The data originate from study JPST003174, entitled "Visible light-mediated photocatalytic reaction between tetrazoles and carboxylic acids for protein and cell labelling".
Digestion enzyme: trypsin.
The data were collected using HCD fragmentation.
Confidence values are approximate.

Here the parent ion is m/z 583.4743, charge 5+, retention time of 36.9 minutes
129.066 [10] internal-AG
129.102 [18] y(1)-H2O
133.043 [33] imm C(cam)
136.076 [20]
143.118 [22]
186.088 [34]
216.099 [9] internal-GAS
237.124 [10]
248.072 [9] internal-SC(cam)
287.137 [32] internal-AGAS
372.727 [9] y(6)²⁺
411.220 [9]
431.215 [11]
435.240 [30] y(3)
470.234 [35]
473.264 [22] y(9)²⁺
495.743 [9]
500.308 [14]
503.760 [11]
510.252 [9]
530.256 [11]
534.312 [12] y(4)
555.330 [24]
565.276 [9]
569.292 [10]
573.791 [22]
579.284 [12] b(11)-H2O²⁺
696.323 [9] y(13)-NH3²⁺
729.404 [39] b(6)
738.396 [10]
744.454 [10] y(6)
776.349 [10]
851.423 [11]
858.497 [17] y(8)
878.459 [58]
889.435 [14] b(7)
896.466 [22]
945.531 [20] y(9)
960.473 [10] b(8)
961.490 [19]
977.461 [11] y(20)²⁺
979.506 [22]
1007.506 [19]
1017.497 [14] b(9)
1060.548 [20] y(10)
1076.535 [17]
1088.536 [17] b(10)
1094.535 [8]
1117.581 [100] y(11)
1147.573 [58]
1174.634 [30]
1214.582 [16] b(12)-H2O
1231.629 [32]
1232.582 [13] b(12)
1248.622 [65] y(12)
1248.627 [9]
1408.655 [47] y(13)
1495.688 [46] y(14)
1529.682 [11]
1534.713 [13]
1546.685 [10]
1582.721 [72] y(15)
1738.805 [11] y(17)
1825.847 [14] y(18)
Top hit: IK(cam)DAMIC(cam)AGASGVSSC(cam)MGDSGGPLVC(cam)KK
Posterior probability: 0.30
Next best: (cam)-IKDAMIC(cam)AGASGVSSC(cam)MGDSGGPLVC(cam)KK (0.20); IKD(cam)AMIC(cam)AGASGVSSC(cam)MGDSGGPLVC(cam)KK (0.15)